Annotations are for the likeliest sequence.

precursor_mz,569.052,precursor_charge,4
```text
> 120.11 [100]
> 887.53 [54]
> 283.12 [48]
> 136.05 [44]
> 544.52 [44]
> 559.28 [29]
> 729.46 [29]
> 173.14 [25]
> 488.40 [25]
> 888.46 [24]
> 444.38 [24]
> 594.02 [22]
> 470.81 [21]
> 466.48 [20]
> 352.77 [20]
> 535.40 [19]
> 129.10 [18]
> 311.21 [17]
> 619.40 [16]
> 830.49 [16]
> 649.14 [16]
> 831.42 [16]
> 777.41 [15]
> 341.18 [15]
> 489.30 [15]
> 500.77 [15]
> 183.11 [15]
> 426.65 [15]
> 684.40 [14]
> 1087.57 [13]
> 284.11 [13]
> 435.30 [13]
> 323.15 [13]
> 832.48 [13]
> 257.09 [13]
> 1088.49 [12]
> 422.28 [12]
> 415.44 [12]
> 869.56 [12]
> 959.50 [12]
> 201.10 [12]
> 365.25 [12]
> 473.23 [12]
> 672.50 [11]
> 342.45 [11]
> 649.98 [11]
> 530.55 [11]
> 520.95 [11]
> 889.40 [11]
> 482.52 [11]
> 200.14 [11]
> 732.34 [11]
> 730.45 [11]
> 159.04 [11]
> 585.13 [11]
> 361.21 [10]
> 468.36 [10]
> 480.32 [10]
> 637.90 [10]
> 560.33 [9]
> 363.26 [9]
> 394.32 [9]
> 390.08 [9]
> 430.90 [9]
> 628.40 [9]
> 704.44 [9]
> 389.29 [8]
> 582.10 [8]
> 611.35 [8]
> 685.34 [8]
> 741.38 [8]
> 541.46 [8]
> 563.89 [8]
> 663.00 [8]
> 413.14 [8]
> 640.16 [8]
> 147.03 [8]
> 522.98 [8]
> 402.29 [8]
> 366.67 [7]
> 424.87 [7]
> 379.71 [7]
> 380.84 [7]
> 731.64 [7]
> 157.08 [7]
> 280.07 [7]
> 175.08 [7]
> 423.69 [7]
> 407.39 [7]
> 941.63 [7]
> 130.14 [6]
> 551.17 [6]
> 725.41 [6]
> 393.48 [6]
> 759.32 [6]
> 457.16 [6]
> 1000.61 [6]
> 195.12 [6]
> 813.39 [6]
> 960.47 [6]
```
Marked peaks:
- 147.03: y1
- 341.18: y3
- 488.40: y4
- 559.28: y5
- 672.50: y6
- 729.46: y7
- 365.25: y7^2+
- 830.49: y8
- 887.53: y9
- 1000.61: y10
- 311.21: b2
- 619.40: b6
- 732.34: b7
- 366.67: b7^2+
- 959.50: b10
- 480.32: b10^2+
- 129.10: y1-18
- 628.40: b13-18^2+
- 283.12: a2
- 535.40: b11-18^2+ or y11-18^2+
- 544.52: y11^2+ or b11^2+
- 594.02: y12^2+ or b12^2+
- 1087.57: b11 or y11
- 120.11: immonium F
- 136.05: immonium Y
- 560.33: y5 M+1
- 730.45: y7 M+1
- 960.47: b10 M+1
Proposed peptide: FYGGHGIVGAQVSLGTGLAFGHK (firm, 99%)
Formula: C105H157N29O28
Backbone bonds with an ion: 13 of 22
From protein: Pyruvate dehydrogenase E1 component subunit alpha (pdhA, A0A147HUL1)
Location: 134-156
Observed mass: 2272.179 Da

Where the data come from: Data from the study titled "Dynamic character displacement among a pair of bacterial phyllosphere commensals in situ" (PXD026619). Organisms in this study: Rhizobium sp. Leaf68 and Sphingomonas sp. Leaf257. Cleavage enzyme: trypsin. How were the spectra acquired? On Orbitrap Fusion, using HCD. Low-resolution MS/MS; allow 0.5 m/z on fragment masses.